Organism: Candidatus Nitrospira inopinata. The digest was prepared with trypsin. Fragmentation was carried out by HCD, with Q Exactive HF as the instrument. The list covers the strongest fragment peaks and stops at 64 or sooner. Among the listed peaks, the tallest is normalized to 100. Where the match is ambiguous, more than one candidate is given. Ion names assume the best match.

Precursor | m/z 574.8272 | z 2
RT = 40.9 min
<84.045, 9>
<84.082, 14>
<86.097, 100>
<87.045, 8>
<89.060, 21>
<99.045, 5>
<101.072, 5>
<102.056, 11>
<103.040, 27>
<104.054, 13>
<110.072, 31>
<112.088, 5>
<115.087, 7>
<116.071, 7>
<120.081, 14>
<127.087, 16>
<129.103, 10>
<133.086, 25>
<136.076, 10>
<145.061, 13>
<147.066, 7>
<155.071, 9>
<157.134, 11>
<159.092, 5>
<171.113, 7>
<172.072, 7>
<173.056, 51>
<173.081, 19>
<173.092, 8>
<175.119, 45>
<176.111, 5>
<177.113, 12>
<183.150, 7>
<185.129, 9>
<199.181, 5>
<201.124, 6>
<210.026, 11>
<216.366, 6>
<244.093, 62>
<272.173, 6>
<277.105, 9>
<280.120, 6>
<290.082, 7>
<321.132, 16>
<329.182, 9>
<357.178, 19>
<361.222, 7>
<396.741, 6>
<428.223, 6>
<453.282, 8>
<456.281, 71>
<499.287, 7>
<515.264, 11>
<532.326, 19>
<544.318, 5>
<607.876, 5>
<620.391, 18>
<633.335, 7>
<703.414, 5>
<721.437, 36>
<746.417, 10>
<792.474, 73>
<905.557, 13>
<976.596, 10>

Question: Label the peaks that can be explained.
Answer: 84.045 [immonium E-18], 84.082 [immonium K-17], 86.097 [immonium L/I], 102.056 [immonium E], 112.088 [immonium R-17], 120.081 [immonium F], 145.061 [a(1)], 157.134 [AI-28 internal], 171.113 [GL internal], 173.056 [b(1)], 173.092 [AT internal], 175.119 [y(1)], 185.129 [AI internal], 244.093 [b(2)], 329.182 [a(3)], 357.178 [b(3)], 361.222 [y(6)^2], 396.741 [y(7)^2], 453.282 [y(8)^2], 620.391 [y(5)], 721.437 [y(6)], 792.474 [y(7)], 905.557 [y(8)], 976.596 [y(9)]

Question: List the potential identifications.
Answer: (+43.01)-EAIATGLFKR
Probability: 90%
Close rivals: -

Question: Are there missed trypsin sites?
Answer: Yes; the enzyme missed 1, after K9.

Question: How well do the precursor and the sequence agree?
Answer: Referenced to the computed m/z of 574.8248, the error is +4.3 ppm.